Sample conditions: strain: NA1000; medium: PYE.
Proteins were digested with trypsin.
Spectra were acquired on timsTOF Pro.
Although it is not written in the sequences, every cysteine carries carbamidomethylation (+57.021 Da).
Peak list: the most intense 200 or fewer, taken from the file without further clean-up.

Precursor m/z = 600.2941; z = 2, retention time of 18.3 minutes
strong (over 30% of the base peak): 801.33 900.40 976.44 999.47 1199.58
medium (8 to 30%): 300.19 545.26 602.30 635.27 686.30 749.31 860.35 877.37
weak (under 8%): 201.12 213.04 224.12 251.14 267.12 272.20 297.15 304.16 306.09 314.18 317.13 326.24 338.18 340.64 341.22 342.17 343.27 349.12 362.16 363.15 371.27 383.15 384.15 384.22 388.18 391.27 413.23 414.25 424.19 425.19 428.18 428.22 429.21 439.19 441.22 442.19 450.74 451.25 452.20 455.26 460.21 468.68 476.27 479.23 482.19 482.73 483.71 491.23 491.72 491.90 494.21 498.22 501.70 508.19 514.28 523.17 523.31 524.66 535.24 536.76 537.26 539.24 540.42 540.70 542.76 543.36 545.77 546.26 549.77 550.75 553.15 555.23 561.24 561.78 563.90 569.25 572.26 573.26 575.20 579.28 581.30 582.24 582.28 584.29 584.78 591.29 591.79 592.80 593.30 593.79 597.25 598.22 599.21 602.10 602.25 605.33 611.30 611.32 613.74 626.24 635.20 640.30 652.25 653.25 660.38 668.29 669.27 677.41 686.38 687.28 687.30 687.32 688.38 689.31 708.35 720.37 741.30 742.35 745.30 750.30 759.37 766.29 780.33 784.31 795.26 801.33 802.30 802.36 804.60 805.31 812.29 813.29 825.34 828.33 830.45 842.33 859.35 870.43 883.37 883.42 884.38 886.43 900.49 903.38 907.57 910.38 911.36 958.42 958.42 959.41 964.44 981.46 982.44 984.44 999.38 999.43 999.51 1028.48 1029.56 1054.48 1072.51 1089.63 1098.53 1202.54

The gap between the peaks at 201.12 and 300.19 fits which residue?
Between the peaks lies a gap of 99.07, matching valine (V), for which the residue mass is 99.07.

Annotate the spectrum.
201.12: b2, 272.20: a3, 300.19: b3, 304.16: y2, 424.19: y3-NH3, 425.19: y3-NH3 13C, 441.22: y3, 442.19: y7-NH3(2+), 491.23: y8-H2O(2+), 491.72: y8-NH3(2+), 514.28: b5, 549.77: y9(2+), 555.23: y4-NH3, 572.26: y4, 573.26: y4 13C, 591.29: precursor-H2O(2+), 591.79: precursor-NH3(2+), 611.30: b6-NH3, 668.29: y5-H2O, 669.27: y5-NH3, 686.30: y5, 687.30: y5 13C, 742.35: b7-NH3, 759.37: b7, 784.31: y6-NH3, 801.33: y6, 883.37: y7-NH3, 884.38: y7-NH3 13C, 900.40: y7, 981.46: y8-H2O, 982.44: y8-NH3, 999.47: y8, 1098.53: y9, 1199.58: precursor

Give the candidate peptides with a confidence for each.
TVVVDNMHER (99%)

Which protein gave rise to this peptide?
Cytokinin riboside 5'-monophosphate phosphoribohydrolase (CCNA_01372, A0A0H3C6D2), residues 87 to 96.